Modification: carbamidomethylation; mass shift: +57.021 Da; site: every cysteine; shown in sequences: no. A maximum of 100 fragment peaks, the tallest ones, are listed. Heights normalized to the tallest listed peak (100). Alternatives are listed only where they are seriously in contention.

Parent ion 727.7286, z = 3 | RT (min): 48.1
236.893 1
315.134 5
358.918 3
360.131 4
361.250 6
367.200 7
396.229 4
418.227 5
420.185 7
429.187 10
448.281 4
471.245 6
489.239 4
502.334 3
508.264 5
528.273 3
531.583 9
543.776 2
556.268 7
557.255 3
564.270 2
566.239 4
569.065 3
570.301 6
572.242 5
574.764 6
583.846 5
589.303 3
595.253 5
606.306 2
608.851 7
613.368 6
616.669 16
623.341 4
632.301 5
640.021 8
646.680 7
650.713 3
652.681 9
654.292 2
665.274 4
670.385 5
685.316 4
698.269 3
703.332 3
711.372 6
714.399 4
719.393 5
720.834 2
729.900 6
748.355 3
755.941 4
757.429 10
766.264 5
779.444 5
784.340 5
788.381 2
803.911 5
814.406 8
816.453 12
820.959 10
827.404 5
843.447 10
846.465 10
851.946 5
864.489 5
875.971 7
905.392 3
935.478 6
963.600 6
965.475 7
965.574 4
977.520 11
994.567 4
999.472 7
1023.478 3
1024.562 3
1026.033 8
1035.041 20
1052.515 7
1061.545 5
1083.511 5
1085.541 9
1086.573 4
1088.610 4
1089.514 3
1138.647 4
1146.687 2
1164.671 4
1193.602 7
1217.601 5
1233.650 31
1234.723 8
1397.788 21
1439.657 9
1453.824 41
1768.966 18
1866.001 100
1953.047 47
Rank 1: IDSPEELYATVVHPQIELK (0.85)
Molecular formula: C99H157N23O32
Theoretical neutral mass: 2180.1365 Da
Precursor error: +12.6 ppm
Explained intensity: 29%
Backbone bonds with an ion: 6 of 18
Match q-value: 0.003
Protein match: Homoserine kinase (thrB, A0A1M5PD85)
Location: 162-180
Organism: Flavobacterium johnsoniae
Residues the ladder does not order: I1-D2, A9-K19
Assigned peaks: y11 (1234.723) | y12 (1397.788) | y13 2+ (755.941) | y15 (1768.966) | y16 (1866.001) | y17 (1953.047) | y15-H2O 2+ (875.971) | y18-NH3 2+ (1026.033) | internal PEELY (632.301) | internal PEELYA (703.332)

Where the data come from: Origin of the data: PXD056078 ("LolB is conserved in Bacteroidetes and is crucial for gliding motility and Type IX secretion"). Taxonomy: Flavobacterium johnsoniae. Digestion: trypsin. For these measurements the instrument was timsTOF Pro.